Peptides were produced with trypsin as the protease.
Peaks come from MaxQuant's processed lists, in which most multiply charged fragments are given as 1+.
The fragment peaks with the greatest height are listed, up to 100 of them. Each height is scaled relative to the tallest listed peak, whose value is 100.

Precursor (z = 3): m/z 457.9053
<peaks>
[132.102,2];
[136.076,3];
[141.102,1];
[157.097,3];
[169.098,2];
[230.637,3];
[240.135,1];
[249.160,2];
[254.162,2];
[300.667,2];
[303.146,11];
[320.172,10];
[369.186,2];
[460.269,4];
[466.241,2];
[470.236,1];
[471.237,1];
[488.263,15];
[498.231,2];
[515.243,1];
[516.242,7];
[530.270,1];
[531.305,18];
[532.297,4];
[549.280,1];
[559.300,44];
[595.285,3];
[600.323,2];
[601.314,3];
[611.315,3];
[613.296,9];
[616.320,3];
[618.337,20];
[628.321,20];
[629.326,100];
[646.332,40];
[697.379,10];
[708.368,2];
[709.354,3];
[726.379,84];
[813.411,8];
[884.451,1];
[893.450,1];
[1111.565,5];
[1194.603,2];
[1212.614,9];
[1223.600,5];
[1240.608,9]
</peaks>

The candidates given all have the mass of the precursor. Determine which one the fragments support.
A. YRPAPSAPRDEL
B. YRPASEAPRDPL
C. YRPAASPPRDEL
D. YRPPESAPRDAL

Candidate C.

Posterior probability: 0.99
Ion assignments: 132.102 -> y1, 136.076 -> imm Y, 141.102 -> int. PA-28, 169.098 -> int. PA, 240.135 -> int. PAA, 254.162 -> int. RP, 303.146 -> b2-17, 320.172 -> b2, 369.186 -> int. PRD, 460.269 -> a4, 466.241 -> int. PPRD, 471.237 -> b4-17, 488.263 -> b4, 498.231 -> int. PRDE, 515.243 -> y4-17, 531.305 -> a5, 559.300 -> b5, 595.285 -> int. PPRDE, 611.315 -> y5-18, 618.337 -> a6, 628.321 -> b6-18, 629.326 -> y5, 646.332 -> b6, 708.368 -> y6-18, 709.354 -> y6-17, 726.379 -> y6, 813.411 -> y7, 884.451 -> y8, 1111.565 -> b10, 1212.614 -> a11, 1240.608 -> b11